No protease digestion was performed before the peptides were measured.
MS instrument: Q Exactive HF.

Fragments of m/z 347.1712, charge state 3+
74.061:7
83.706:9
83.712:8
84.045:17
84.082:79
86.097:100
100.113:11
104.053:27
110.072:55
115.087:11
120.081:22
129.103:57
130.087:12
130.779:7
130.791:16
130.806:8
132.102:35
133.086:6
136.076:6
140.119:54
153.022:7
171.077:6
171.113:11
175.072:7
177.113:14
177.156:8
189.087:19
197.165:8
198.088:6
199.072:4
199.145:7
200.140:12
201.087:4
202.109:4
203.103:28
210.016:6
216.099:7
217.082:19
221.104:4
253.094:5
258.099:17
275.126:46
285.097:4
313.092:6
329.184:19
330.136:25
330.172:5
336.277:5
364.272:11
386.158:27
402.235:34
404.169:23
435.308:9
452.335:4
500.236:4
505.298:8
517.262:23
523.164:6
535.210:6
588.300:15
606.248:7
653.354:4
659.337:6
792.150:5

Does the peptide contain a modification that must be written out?
Modifications to report: none.

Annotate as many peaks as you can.
m/z 84.05: immonium E-H2O
m/z 84.08: immonium K-NH3
m/z 86.10: immonium L/I
m/z 104.05: immonium M
m/z 110.07: immonium H
m/z 132.10: y_1
m/z 275.13: b_2
m/z 386.16: b_3-H2O
m/z 404.17: b_3
m/z 505.30: y_5
m/z 535.21: b_4
m/z 606.25: b_5

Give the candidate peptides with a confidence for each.
1. HHEMAKSSL	firm, 99%

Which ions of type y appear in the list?
y1 and y5.